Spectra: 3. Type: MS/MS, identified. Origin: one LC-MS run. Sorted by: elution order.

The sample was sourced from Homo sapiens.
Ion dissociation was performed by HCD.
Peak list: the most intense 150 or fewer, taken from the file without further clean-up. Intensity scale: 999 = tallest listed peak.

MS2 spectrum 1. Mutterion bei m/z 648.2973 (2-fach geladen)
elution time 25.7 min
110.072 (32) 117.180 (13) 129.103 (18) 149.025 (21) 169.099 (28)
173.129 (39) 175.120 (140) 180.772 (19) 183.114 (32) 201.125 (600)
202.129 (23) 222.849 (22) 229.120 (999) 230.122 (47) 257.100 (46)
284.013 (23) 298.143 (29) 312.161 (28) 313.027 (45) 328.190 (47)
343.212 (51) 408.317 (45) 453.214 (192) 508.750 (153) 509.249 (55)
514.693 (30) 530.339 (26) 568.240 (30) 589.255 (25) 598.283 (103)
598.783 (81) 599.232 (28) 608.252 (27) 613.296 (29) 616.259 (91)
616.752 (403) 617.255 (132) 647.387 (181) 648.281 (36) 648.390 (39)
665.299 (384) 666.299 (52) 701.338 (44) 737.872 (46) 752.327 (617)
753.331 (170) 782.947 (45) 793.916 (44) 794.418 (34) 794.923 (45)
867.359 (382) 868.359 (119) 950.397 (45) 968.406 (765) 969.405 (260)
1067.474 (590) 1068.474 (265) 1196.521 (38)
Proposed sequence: VEVTDSPDYDR (0.99)
Modified residues: none
Fragment matches:
175.120	y1
453.214	y3
568.240	y4
665.299	y5
752.327	y6
867.359	y7
968.406	y8
1067.474	y9
1196.521	y10
229.120	b2
328.190	b3
950.397	y8-H2O
201.125	a2
202.129	a2 isotope
230.122	b2 isotope
666.299	y5 isotope
753.331	y6 isotope
868.359	y7 isotope
969.405	y8 isotope
1068.474	y9 isotope

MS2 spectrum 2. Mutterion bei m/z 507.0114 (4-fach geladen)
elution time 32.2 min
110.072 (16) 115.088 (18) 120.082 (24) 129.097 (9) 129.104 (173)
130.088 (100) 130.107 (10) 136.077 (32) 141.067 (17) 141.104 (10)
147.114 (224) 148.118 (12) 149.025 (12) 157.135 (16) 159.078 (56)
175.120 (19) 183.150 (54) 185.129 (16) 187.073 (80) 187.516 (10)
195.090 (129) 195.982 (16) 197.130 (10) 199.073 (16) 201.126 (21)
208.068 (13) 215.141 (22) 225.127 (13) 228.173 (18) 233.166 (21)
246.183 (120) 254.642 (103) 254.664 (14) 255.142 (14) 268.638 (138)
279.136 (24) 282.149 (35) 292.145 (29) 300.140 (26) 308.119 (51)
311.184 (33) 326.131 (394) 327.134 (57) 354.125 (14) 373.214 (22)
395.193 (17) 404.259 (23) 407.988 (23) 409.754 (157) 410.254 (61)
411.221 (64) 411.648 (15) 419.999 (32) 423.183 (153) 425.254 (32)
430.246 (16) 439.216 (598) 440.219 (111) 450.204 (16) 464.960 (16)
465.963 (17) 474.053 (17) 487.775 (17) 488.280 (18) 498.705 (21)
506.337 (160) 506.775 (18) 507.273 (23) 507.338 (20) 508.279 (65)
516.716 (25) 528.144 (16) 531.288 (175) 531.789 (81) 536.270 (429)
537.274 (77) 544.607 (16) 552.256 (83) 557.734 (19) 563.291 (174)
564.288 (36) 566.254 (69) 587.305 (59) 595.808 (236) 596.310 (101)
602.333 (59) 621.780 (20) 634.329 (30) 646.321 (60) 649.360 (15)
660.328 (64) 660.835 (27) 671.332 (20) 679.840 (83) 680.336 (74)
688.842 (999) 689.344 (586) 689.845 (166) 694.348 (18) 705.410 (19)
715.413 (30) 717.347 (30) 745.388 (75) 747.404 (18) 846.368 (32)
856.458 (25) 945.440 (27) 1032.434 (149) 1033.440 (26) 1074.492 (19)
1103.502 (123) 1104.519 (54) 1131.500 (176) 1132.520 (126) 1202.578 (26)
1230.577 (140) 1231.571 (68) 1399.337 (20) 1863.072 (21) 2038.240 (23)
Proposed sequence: GHMIPIGEESTREENVVK (0.99)
Modified residues: none
Fragment matches:
147.114	y1
246.183	y2
487.775	y8 2+
531.288	y9 2+
595.808	y10 2+
660.328	y11 2+
688.842	y12 2+
745.388	y13 2+
195.090	b2
326.131	b3
439.216	b4
536.270	b5
268.638	b5 2+
649.360	b6
129.104	y1-H2O
130.088	y1-NH3
228.173	y2-H2O
856.458	y7-NH3
587.305	y10-NH3 2+
679.840	y12-H2O 2+
308.119	b3-H2O
646.321	b12-NH3 2+
411.221	a4
159.078	GE-CO internal
187.073	GE internal
110.072	imm. H
130.107	y1-H2O isotope
148.118	y1 isotope
327.134	b3 isotope
440.219	b4 isotope
488.280	y8 2+ isotope
531.789	y9 2+ isotope
537.274	b5 isotope
596.310	y10 2+ isotope
660.835	y11 2+ isotope
680.336	y12-H2O 2+ isotope
689.344	y12 2+ isotope
689.845	y12 2+ 2nd isotope

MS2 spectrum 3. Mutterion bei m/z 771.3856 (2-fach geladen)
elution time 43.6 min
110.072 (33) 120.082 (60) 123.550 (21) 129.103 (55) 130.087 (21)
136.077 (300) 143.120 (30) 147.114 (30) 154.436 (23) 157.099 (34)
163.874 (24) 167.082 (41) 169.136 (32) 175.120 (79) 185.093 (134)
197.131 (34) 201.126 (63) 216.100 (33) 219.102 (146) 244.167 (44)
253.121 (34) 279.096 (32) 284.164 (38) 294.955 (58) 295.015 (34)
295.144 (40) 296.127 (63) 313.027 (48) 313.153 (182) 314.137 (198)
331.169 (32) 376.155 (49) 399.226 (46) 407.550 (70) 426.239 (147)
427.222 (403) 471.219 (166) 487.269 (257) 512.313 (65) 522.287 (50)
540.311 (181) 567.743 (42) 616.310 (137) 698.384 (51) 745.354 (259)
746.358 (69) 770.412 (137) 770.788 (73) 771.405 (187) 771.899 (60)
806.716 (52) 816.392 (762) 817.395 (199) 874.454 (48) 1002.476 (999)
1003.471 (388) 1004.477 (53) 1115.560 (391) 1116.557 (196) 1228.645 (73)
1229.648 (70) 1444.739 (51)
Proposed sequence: PSQ[Deamidated]LLWAEEPTNR (0.90)
Modified residues: deamidation on Q3
Fragment matches:
175.120	y1
487.269	y4
616.310	y5
745.354	y6
816.392	y7
1002.476	y8
1115.560	y9
1228.645	y10
185.093	b2
314.137	b3
427.222	b4
540.311	b5
167.082	b2-H2O
296.127	b3-H2O
157.099	a2
399.226	a4
512.313	a5
216.100	TN internal
295.144	PTN-H2O internal
313.153	PTN internal
746.358	y6 isotope
817.395	y7 isotope
1003.471	y8 isotope
1004.477	y8 2nd isotope
1116.557	y9 isotope
1229.648	y10 isotope